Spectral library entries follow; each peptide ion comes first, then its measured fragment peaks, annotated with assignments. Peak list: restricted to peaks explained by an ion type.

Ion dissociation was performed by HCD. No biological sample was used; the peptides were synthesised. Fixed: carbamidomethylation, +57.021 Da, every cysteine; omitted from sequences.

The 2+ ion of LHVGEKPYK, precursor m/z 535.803
110.071 83 immonium H
129.102 157 y1-H2O
130.086 34 y1-NH3
147.113 80 y1
209.140 60 internal HV-CO
223.155 190 a2
233.127 22 internal PY-CO
237.134 86 internal HV
240.135 25 internal EK-H2O
251.150 999 b2
258.144 16 internal EK
261.123 41 internal PY
286.140 29 internal VGE
310.176 46 y2
315.165 19 internal GEK
332.209 17 b3-H2O
350.219 261 b3
381.218 11 b7^2
389.220 50 y3-H2O
407.229 352 y3
414.234 48 internal VGEK
423.198 20 internal HVGE
462.751 19 b8^2
470.256 80 y8-H2O^2
479.261 671 y8^2
517.316 16 y4-H2O
526.798 63 precursor-H2O^2
646.361 20 b6-H2O
664.374 50 b6
703.376 32 y6-H2O
721.388 450 y6
802.445 46 y7-H2O
820.456 751 y7
924.493 40 b8
957.511 27 y8
Estimated confidence: 0.99

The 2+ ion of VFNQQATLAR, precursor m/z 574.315
120.081 593 immonium F
175.119 158 y1
219.149 999 a2
229.130 23 internal QQ-CO
243.109 222 internal NQ
246.156 201 y2
247.144 414 b2
257.124 30 internal QQ
262.119 150 internal FN
359.240 165 y3
361.187 120 b3
371.168 60 internal NQQ
385.220 118 y7-H2O^2
385.716 45 y7-NH3^2
390.176 65 internal FNQ
394.226 44 y7^2
442.733 69 y8-NH3^2
451.246 88 y8^2
460.288 370 y4
472.218 27 b4-NH3
489.246 63 b4
513.315 25 y5-H2O
516.268 63 y9-NH3^2
518.236 23 internal FNQQ
524.781 69 y9^2
531.325 789 y5
565.803 54 precursor-NH3^2
600.277 30 b5-NH3
617.305 31 b5
641.374 43 y6-H2O
642.358 86 y6-NH3
659.384 744 y6
769.435 28 y7-H2O
770.417 117 y7-NH3
787.443 456 y7
884.460 210 b8-H2O
901.485 965 y8
1031.529 67 y9-NH3
1048.555 121 y9
Estimated confidence: 0.99